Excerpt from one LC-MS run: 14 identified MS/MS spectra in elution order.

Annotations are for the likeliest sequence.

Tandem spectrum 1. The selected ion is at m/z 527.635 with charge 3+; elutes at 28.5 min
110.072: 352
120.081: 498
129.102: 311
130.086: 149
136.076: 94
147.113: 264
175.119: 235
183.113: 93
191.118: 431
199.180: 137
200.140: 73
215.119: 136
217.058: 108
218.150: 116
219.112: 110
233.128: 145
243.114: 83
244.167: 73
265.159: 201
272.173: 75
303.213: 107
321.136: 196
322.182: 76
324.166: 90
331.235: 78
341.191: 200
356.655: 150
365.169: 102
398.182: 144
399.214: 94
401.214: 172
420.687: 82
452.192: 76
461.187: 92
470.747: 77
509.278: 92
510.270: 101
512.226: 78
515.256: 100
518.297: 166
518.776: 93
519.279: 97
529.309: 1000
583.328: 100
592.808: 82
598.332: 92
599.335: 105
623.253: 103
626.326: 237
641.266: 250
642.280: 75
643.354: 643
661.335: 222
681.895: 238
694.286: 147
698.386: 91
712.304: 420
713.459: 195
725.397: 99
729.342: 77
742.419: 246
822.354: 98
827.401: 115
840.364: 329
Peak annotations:
147.113: y1
218.150: y2
331.235: y3
713.459: y7
681.895: y13^2
219.112: b2
129.102: y1-18
130.086: y1-17
200.140: y2-18
191.118: a2
110.072: imm(H)
120.081: imm(F)
Candidate: AFGQAKHQPTAIIAK
Est. probability: 0.90
Alternative assignments: -
Modified residues: none
Matched intensity: 25%
Protein's organism: Mus musculus
Precursor neutral mass: 1579.883 Da

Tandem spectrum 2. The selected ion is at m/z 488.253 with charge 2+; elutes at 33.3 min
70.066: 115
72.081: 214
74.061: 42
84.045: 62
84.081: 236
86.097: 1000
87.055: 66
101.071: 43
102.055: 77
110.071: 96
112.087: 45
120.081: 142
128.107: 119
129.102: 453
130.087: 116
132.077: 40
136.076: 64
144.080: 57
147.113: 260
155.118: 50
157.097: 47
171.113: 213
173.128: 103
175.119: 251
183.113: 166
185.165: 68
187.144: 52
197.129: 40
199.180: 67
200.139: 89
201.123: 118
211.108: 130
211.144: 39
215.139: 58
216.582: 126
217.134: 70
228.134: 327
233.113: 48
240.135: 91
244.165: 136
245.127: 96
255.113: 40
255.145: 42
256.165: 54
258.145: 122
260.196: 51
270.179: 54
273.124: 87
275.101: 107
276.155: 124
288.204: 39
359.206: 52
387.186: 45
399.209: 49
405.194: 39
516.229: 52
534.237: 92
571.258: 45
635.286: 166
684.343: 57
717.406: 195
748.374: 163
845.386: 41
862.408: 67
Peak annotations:
147.113: y1
276.155: y2
405.194: y3
534.237: y4
635.286: y5
748.374: y6
862.408: y7
228.134: b2
129.102: y1-18
130.087: y1-17
258.145: y2-18
387.186: y3-18
516.229: y4-18
845.386: y7-17
211.108: b2-17
200.139: a2
74.061: imm(T)
84.045: imm(E-18)
84.081: imm(K-17)
86.097: imm(L/I)
87.055: imm(N)
102.055: imm(E)
Candidate: LNLTEEEK
Est. probability: 0.99
Alternative assignments: -
Modified residues: none
Matched intensity: 51%
Protein's organism: Mus musculus
Precursor neutral mass: 974.491 Da

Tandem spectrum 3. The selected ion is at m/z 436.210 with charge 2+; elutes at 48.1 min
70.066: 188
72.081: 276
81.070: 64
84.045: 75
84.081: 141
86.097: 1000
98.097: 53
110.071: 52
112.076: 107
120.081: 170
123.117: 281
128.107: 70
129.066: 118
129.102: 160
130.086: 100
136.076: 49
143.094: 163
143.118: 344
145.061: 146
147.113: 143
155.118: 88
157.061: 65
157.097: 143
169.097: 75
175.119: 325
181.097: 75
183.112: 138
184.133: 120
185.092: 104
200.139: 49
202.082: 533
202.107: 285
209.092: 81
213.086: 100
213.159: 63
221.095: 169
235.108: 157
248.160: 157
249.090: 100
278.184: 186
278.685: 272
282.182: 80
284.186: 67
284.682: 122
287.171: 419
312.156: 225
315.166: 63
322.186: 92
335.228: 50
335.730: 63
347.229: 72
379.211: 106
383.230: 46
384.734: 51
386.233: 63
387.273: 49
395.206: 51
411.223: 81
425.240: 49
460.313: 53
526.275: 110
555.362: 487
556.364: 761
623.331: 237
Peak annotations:
175.119: y1
322.186: y2
379.211: y3
526.275: y4
623.331: y5
249.090: b2
185.092: b2-64
221.095: a2
70.066: imm(P)
120.081: imm(F)
Candidate: M(ox)TPFGFR
Est. probability: 0.90
Alternative assignments: -
Modified residues: oxidation on M1
Matched intensity: 15%
Protein's organism: Mus musculus
Precursor neutral mass: 870.405 Da

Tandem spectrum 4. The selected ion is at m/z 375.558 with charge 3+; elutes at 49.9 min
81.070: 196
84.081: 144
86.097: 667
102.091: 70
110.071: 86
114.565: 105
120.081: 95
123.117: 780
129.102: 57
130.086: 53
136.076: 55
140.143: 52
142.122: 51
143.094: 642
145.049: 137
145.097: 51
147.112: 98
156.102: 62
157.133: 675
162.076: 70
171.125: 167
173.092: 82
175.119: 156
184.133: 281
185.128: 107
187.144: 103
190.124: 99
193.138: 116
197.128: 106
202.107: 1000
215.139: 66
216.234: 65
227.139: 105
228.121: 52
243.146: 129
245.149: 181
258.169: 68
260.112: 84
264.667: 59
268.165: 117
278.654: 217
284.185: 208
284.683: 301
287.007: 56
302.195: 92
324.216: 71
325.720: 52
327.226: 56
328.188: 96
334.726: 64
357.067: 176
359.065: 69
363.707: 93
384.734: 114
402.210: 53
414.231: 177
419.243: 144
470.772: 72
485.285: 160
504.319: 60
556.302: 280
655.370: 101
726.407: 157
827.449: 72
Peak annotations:
175.119: y1
419.243: y3
556.302: y4
278.654: y4^2
655.370: y5
328.188: y5^2
726.407: y6
363.707: y6^2
827.449: y7
414.231: y7^2
470.772: y8^2
185.128: b2
157.133: a2
86.097: imm(L/I)
110.071: imm(H)
Candidate: AILTAVHMIR
Est. probability: 0.99
Alternative assignments: -
Modified residues: none
Matched intensity: 30%
Protein's organism: Mus musculus
Precursor neutral mass: 1123.652 Da

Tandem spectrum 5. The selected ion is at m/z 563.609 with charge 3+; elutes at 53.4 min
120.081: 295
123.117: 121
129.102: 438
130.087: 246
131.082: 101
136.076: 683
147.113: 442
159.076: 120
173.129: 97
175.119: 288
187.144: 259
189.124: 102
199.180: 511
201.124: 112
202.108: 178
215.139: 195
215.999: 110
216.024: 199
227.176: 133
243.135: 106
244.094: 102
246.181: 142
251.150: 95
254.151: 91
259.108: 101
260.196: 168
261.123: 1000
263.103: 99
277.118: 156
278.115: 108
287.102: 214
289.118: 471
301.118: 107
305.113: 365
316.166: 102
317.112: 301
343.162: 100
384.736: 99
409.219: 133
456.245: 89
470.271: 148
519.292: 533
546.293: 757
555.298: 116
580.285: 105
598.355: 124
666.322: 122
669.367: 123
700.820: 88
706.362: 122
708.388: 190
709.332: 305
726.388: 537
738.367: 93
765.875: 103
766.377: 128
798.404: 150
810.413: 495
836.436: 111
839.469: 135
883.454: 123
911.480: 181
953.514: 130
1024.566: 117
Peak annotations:
175.119: y1
409.219: y3
708.388: y5
836.436: y6
709.332: y11^2
765.875: y12^2
159.076: b2
700.820: y11-17^2
254.151: b3-18
131.082: a2
120.081: imm(F)
766.377: y12^2 isotope
Candidate: GTLSNQDHQWLFSR
Est. probability: 0.90
Alternative assignments: -
Modified residues: none
Matched intensity: 14%
Protein's organism: Mus musculus
Precursor neutral mass: 1687.805 Da
Further peaks fit a co-eluting peptide: IINEVKPTEIYNLGAQSHVK/4 at m/z 564.06, with y1 147.113, b2 227.176, y2 246.181, y4 470.271, y6 669.367, y7 726.388, y8 839.469, y9 953.514, b9 1024.566

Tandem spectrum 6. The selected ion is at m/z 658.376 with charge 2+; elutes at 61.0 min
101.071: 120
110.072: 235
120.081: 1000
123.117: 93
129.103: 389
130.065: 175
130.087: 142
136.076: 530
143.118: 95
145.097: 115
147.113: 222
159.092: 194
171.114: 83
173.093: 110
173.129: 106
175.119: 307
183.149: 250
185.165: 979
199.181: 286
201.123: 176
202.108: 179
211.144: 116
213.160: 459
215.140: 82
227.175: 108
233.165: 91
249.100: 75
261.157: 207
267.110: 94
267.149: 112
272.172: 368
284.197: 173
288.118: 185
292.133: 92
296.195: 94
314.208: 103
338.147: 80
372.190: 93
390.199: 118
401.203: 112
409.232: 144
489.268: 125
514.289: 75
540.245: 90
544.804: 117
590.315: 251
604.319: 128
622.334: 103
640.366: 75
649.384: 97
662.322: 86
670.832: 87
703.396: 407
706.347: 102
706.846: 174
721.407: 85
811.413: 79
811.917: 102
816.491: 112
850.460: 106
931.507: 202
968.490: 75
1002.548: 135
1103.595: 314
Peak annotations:
147.113: y1
261.157: y2
390.199: y3
489.268: y4
590.315: y5
703.396: y6
816.491: y7
931.507: y8
1002.548: y9
1103.595: y10
213.160: b2
314.208: b3
129.103: y1-18
130.087: y1-17
372.190: y3-18
296.195: b3-18
185.165: a2
288.118: int. TAD
401.203: int. TADI
Candidate: LVTADIITVENK
Est. probability: 0.99
Alternative assignments: -
Modified residues: none
Matched intensity: 39%
Protein's organism: Mus musculus
Precursor neutral mass: 1314.737 Da

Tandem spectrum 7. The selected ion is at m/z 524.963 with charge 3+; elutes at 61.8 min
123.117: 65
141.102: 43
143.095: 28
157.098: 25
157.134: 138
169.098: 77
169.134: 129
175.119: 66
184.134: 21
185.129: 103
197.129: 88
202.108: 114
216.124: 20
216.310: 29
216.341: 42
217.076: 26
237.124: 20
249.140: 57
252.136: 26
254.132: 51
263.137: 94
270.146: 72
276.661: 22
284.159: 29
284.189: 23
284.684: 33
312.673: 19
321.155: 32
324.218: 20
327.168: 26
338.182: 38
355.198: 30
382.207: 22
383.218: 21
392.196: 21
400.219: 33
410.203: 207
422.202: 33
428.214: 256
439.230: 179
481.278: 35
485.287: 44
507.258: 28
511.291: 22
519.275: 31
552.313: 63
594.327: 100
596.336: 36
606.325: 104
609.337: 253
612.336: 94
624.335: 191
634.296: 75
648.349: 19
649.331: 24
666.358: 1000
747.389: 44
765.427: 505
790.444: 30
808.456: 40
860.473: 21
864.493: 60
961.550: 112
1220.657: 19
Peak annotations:
175.119: y1
338.182: y2
439.230: y3
552.313: y4
276.661: y4^2
609.337: y5
666.358: y6
765.427: y7
383.218: y7^2
864.493: y8
961.550: y9
481.278: y9^2
1220.657: y12
185.129: b2
511.291: b6
612.336: b7
808.456: b9
321.155: y2-17
422.202: y3-17
648.349: y6-18
649.331: y6-17
594.327: b7-18
790.444: b9-18
157.134: a2
141.102: int. AP-28
157.098: int. VG
169.098: int. AP
169.134: int. PV-28
197.129: int. PV
252.136: int. PAT-18
270.146: int. PAT
327.168: int. PATG
355.198: int. GTPV
428.214: int. PATGT
Candidate: LAPATGTPVVGGLTYR
Est. probability: 0.99
Alternative assignments: -
Modified residues: none
Matched intensity: 71%
Protein's organism: Mus musculus
Precursor neutral mass: 1571.867 Da

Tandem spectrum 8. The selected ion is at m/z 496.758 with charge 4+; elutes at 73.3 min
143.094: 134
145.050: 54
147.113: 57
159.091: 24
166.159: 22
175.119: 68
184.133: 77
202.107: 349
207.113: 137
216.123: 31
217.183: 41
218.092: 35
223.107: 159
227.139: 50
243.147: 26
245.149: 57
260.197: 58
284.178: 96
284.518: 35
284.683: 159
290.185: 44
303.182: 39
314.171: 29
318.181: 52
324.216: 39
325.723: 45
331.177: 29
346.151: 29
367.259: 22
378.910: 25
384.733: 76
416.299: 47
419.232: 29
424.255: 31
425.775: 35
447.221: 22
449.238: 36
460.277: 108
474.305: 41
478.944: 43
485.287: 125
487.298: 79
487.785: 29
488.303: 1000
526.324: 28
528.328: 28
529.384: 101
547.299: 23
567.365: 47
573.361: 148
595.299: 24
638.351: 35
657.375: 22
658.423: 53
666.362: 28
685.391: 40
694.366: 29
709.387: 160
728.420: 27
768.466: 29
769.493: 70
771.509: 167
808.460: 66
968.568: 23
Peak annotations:
147.113: y1
419.232: b3
547.299: b4
694.366: b5
487.298: y4-17
159.091: imm(W)
Candidate: RYVQFMGGWFAHPIFK
Est. probability: 0.90
Alternative assignments: -
Modified residues: none
Matched intensity: 5%
Protein's organism: Mus musculus
Precursor neutral mass: 1983.003 Da

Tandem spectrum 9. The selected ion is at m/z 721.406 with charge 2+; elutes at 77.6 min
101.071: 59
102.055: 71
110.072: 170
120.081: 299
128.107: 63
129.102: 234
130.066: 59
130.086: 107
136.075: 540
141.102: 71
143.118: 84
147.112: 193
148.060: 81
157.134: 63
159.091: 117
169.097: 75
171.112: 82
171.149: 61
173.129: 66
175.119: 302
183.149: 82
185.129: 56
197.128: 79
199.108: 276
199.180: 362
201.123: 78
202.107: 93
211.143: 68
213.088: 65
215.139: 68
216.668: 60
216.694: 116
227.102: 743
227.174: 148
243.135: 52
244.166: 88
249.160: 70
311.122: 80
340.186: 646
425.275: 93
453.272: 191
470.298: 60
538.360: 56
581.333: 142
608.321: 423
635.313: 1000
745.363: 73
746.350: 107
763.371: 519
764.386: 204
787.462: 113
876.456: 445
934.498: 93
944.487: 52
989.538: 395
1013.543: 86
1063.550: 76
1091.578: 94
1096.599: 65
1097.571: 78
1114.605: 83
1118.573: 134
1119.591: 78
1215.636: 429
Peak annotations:
175.119: y1
635.313: y5
763.371: y6
876.456: y7
989.538: y8
1118.573: y9
1215.636: y10
608.321: y10^2
227.174: b2
453.272: b4
745.363: y6-18
746.350: y6-17
199.180: a2
425.275: a4
183.149: int. LP-28
199.108: int. PE-28
211.143: int. LP
215.139: int. EL-28
227.102: int. PE
243.135: int. EL
340.186: int. LPE
101.071: imm(Q)
102.055: imm(E)
136.075: imm(Y)
Candidate: LLPELLQPYAER
Est. probability: 0.99
Alternative assignments: -
Modified residues: none
Matched intensity: 65%
Protein's organism: Mus musculus
Precursor neutral mass: 1440.797 Da

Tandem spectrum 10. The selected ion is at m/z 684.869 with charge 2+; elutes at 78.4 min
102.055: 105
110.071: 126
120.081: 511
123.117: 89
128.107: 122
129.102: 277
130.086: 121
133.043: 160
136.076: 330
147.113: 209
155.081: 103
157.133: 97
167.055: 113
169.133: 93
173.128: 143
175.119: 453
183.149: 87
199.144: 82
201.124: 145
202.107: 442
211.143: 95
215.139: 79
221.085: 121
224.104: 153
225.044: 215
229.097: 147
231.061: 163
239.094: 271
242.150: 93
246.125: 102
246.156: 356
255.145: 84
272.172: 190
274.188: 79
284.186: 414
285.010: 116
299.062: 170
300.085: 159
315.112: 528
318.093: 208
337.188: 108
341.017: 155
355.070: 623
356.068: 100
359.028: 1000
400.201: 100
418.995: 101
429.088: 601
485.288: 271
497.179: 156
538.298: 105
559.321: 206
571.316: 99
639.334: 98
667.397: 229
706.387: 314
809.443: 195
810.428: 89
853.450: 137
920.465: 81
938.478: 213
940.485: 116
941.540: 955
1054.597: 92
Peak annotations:
175.119: y1
941.540: y8
155.081: b2
315.112: b3
102.055: imm(E)
133.043: imm(C(cam))
Candidate: GPC(cam)LPELLSNIR
Est. probability: 0.90
Alternative assignments: -
Modified residues: carbamidomethylation on C3
Matched intensity: 17%
Protein's organism: Mus musculus
Precursor neutral mass: 1367.723 Da

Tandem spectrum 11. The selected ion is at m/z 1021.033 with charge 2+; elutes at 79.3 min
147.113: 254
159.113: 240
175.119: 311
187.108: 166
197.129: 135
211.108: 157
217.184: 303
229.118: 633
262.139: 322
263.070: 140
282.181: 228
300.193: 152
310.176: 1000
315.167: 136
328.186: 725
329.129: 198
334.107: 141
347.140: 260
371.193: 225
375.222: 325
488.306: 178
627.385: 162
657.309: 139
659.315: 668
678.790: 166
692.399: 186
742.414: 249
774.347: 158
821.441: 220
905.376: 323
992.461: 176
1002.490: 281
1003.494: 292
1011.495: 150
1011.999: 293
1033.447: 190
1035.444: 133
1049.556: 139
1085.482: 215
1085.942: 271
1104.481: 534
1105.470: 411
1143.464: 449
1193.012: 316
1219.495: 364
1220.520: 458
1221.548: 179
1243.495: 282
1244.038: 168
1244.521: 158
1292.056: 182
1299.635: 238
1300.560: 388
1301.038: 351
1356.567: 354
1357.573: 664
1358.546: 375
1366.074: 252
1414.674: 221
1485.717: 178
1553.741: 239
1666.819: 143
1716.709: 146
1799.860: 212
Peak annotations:
147.113: y1
262.139: y2
375.222: y3
488.306: y4
692.399: y6
821.441: y7
1049.556: y9
1299.635: y11
1414.674: y12
1485.717: y13
1799.860: y17
627.385: b7
742.414: b8
1553.741: b15
1666.819: b16
282.181: b3-17
Candidate: KLGGSLADSYLDEGFLLDK
Est. probability: 0.99
Alternative assignments: -
Modified residues: none
Matched intensity: 20%
Protein's organism: Mus musculus
Precursor neutral mass: 2040.051 Da

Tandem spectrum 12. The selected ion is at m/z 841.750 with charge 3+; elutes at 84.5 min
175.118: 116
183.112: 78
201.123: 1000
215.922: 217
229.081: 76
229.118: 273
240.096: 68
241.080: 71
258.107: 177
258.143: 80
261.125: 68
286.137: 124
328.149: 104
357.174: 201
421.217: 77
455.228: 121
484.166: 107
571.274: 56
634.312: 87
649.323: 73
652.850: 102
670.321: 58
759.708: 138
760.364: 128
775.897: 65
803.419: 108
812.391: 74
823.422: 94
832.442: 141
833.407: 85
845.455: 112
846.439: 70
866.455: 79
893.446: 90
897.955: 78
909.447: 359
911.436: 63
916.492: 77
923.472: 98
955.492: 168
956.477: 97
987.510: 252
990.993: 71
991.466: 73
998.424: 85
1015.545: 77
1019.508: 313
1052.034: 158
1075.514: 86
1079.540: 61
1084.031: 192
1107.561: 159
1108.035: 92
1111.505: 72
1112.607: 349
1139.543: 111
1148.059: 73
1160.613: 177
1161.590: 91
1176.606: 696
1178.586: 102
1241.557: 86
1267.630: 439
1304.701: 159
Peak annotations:
175.118: y1
421.217: y3
649.323: y5
812.391: y6
909.447: y7
455.228: y7^2
1079.540: y9
1176.606: y10
1304.701: y11
652.850: y11^2
775.897: y13^2
832.442: y14^2
897.955: y15^2
955.492: y16^2
990.993: y17^2
1019.508: y18^2
1084.031: y19^2
1148.059: y20^2
229.118: b2
357.174: b3
1015.545: y9-64
1112.607: y10-64
923.472: y16-64^2
987.510: y18-64^2
1052.034: y19-64^2
1075.514: y19-17^2
1139.543: y20-17^2
201.123: a2
240.096: int. QE-18
258.107: int. QE
261.125: int. LM(ox)
Candidate: DIQEGADMLM(ox)VKPGLPYLDM(ox)VR
Est. probability: 0.95
Alternative assignments: -
Modified residues: oxidation on M10 and oxidation on M20
Matched intensity: 62%
Protein's organism: Mus musculus
Precursor neutral mass: 2522.228 Da

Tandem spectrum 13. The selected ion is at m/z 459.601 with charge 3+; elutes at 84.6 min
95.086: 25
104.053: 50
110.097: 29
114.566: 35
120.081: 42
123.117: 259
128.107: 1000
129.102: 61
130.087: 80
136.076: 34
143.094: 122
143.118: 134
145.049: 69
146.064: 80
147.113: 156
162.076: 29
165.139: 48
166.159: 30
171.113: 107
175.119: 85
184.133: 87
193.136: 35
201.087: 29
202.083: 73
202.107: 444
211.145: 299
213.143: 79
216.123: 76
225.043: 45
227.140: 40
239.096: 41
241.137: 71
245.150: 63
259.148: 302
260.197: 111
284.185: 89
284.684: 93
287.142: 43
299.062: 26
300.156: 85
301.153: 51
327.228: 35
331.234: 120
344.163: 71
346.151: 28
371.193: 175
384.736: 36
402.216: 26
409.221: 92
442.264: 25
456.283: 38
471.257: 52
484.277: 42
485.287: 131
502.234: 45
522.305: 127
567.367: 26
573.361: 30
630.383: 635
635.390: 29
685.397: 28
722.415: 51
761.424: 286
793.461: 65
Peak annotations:
175.119: y1
409.221: y3
522.305: y4
635.390: y5
722.415: y6
793.461: y7
171.113: b2
471.257: b5
143.118: a2
136.076: imm(Y)
Candidate: AVSNVIASLIYAR
Est. probability: 0.90
Alternative assignments: -
Modified residues: none
Matched intensity: 11%
Protein's organism: Mus musculus
Precursor neutral mass: 1375.781 Da

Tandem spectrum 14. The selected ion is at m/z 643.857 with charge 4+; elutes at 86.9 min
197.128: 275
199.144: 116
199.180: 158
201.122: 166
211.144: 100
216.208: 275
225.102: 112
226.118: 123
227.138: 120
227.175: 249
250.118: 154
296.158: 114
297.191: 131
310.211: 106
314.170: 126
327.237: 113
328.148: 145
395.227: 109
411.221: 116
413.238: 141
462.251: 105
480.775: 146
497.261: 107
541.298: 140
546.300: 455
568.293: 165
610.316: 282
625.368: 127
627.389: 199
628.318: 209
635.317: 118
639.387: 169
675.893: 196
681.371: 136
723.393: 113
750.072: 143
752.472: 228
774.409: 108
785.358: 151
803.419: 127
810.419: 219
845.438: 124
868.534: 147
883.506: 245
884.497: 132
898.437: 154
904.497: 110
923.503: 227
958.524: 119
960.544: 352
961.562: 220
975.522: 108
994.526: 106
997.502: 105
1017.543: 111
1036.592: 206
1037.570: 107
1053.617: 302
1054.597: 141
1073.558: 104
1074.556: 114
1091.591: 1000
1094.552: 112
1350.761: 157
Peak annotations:
639.387: y5
752.472: y6
883.506: y7
1053.617: y9
1350.761: y12
675.893: y12^2
750.072: y21^3
226.118: b3
845.438: b18^2
1036.592: y9-17
958.524: b20-18^2
Candidate: AGPVLSVSHGM(ox)GIPSIGIMLHELIK
Est. probability: 0.90
Alternative assignments: -
Modified residues: oxidation on M11
Matched intensity: 18%
Protein's organism: Mus musculus
Precursor neutral mass: 2571.399 Da

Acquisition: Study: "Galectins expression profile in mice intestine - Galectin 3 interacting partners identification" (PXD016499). The specimen is from Mus musculus. Experimental condition: strain: C57BL/6; material: jejunum enterocytes. The peptides result from digestion with trypsin. Peptides were fragmented with HCD.